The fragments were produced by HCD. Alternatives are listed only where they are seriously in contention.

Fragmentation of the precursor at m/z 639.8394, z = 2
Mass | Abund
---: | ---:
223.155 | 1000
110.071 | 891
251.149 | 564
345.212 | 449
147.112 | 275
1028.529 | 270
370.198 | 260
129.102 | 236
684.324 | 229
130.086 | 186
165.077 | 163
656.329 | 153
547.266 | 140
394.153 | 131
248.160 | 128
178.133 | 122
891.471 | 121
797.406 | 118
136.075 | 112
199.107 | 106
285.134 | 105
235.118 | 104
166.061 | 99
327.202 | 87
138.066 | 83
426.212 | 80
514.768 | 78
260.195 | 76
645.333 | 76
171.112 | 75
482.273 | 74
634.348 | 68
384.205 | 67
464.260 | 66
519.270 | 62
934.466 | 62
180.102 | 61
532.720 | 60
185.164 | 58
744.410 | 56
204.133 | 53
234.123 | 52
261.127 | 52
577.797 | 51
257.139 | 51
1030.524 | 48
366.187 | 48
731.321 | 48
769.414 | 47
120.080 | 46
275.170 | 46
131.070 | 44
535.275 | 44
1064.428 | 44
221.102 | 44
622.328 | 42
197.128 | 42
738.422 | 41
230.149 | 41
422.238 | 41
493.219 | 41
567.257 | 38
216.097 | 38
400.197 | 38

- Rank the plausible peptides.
  * HIHFVYHPTK - almost certain, 99%

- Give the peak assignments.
  223.155 [a2], 110.071 [immonium H], 251.149 [b2], 345.212 [y3], 147.112 [y1], 1028.529 [y8], 370.198 [b3-H2O], 129.102 [y1-H2O], 130.086 [y1-NH3], 547.266 [internal HFVY], 248.160 [y2], 891.471 [y7], 797.406 [b6], 136.075 [immonium Y], 199.107 [internal PT], 285.134 [internal HF], 235.118 [internal HP], 327.202 [y3-H2O], 514.768 [y8^2], 645.333 [y5], 171.112 [internal PT-CO], 482.273 [y4], 634.348 [b5], 384.205 [internal HFV], 464.260 [y4-H2O], 934.466 [b7], 257.139 [internal HF-CO], 769.414 [a6], 120.080 [immonium F], 535.275 [b4], 230.149 [y2-H2O], 400.197 [internal VYH]

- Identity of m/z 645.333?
  m/z 645.333 = y5; the last 5 residues (YHPTK), charge 1+.

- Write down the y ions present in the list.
  y1, y2, y3, y4, y5, y7 and y8.

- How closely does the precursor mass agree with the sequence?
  -2.1 ppm, based on a calculated m/z of 639.8407.

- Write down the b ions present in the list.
  b2, b4, b5, b6 and b7.